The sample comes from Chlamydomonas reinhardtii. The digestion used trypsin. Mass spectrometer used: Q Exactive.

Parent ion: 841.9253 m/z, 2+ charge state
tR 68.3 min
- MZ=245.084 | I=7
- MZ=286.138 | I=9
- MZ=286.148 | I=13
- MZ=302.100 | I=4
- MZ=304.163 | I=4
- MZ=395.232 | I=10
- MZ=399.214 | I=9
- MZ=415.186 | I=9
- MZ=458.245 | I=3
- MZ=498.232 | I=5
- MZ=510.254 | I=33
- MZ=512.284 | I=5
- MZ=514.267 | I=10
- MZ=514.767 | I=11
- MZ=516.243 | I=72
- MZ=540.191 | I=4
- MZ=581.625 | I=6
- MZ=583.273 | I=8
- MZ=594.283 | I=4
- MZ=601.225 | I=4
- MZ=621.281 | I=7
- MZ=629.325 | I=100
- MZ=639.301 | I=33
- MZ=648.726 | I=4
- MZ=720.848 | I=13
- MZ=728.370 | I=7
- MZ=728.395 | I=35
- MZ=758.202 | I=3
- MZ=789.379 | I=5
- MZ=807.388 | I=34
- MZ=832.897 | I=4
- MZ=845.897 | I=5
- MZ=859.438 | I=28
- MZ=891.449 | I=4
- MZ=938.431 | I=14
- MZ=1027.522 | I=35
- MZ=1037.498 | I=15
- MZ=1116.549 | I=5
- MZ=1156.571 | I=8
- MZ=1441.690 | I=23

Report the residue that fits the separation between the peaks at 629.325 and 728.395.
With a residue mass of 99.068, valine (V) matches the gap of 99.070.

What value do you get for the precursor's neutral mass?
Take the m/z, subtract 1.00728, multiply what remains by 2, and you get 1681.836 Da.

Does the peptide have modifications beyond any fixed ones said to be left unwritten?
No, none.

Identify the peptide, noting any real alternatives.
* QILGDEPAMVLPDER	0.99

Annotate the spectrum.
- 304.16: y2 +ER
- 516.24: y4 +PD
- 629.33: y5 +L
- 728.40: y6 +V
- 859.44: y7 +M
- 1027.52: y9 +PA
- 514.27: y9++
- 1156.57: y10 +E
- 1441.69: y13 +LGD
- 286.15: y2-H2O
- 498.23: y4-H2O
- 395.23: b4-NH3
- 510.25: b5-NH3
- 639.30: b6-NH3
- 807.39: b8-NH3
- 938.43: b9-NH3
- 1037.50: b10-NH3
- 286.14: int. LGD
- 302.10: int. GDE
- 415.19: int. LGDE
- 514.77: y9++ isotope

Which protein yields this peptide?
Mitochondrial NADH:ubiquinone oxidoreductase 13 kDa subunit (CHLRE_03g204650v5, Q6QIV9), residues 125 to 139.

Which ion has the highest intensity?
m/z 629.325 is due to y5, that is, the last 5 residues (LPDER), charge 1+.

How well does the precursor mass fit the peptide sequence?
The theoretical m/z is 841.9245, which gives an error of +0.9 ppm.